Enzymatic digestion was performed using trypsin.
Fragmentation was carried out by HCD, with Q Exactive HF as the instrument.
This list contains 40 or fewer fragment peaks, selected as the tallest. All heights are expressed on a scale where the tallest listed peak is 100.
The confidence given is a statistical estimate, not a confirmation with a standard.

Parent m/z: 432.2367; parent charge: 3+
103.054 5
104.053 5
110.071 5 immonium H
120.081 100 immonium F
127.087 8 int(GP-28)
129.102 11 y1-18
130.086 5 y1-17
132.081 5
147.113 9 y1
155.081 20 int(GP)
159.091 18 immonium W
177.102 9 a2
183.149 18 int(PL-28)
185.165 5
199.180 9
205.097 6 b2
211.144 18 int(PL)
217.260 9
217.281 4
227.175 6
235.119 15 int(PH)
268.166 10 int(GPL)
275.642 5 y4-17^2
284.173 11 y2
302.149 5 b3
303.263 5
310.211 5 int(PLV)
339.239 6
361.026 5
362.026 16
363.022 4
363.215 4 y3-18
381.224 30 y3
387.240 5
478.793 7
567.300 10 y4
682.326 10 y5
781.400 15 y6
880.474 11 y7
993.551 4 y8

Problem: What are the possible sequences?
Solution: FGPLVVDWPHK (0.99)

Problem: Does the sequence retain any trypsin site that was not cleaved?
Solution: There are none.